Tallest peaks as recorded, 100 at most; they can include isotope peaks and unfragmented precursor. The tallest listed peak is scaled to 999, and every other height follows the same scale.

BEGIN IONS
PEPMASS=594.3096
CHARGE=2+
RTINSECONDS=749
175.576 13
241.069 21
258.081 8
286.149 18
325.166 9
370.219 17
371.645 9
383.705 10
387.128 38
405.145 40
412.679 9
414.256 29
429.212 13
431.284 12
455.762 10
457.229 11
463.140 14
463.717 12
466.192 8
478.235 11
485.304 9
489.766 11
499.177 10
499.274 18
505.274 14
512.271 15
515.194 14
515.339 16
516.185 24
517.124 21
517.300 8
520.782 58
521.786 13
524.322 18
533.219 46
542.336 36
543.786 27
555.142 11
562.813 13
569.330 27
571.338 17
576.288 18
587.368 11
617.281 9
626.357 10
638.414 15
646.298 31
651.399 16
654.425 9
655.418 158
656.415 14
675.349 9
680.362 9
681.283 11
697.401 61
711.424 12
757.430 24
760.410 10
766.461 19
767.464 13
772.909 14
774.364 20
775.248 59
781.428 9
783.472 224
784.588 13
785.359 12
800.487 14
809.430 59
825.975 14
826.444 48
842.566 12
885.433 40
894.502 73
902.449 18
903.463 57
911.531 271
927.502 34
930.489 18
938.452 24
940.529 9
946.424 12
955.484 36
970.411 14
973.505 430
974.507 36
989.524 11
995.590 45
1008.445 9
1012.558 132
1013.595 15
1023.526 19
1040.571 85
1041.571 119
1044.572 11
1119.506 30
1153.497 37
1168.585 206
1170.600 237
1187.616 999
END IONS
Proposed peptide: TLAKQLQQEE (firm, 99%)
Modifications: none | Chemical formula: C50H86N14O19 | Error: -12.4 ppm | Cleavages seen: 9 of 9 | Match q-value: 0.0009 | Protein: Protein lilliputian (spat-2, A0A1I6CM95) | Position in protein: 649-658 | Precursor neutral mass: 1186.605 Da | Stretches of unproven order: none
Fragment assignments:
* 533.219 = y4
* 646.298 = y5
* 774.364 = y6
* 902.449 = y7
* 973.505 = y8
* 543.786 = y9²⁺
* 542.336 = b5
* 655.418 = b6
* 783.472 = b7
* 911.531 = b8
* 1040.571 = b9
* 520.782 = b9²⁺
* 516.185 = y4-NH3
* 885.433 = y7-NH3
* 955.484 = y8-H2O
* 524.322 = b5-H2O
* 766.461 = b7-NH3
* 894.502 = b8-NH3
* 1023.526 = b9-NH3
* 512.271 = b9-NH3²⁺
* 767.464 = b7-NH3+i
* 974.507 = y8+i

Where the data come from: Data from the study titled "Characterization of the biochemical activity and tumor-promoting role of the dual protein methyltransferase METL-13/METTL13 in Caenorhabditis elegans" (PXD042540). Origin (species): Caenorhabditis elegans. Proteins were cut into peptides with Glu-C.